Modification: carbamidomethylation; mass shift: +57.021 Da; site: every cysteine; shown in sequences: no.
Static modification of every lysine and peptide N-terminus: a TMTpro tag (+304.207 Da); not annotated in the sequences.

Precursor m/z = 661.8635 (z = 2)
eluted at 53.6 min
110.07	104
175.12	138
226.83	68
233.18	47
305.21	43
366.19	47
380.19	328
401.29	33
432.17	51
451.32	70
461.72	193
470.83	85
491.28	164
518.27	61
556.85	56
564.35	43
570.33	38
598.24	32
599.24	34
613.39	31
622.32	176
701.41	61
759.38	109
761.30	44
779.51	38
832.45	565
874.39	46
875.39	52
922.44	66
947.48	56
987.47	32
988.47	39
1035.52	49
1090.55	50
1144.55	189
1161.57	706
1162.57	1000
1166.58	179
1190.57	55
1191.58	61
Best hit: ADMHYIIR
Probability correct: 0.99
Lower-ranked matches: none in contention
Theoretical neutral mass: 1321.7137 Da
Mass error: -1.0 ppm
Matched intensity: 43%
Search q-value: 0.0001
Neutral mass: 1321.712 Da
Residues whose order the peaks leave open: none
Peaks accounted for: 832.45 is y6+ | 380.19 is b4++ | 461.72 is b5++ | 622.32 is b3+ | 491.28 is b2+ | 175.12 is y1+ | 759.38 is b4+ | 110.07 is imm. H | 922.44 is b5+ | 518.27 is b6++ | 701.41 is y5+ | 947.48 is y7+ | 432.17 is internal MHY | 1035.52 is b6+ | 564.35 is y4+ | 305.21 is tag ion | 401.29 is y3+

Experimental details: Protease used: trypsin. Run on Orbitrap Fusion Lumos.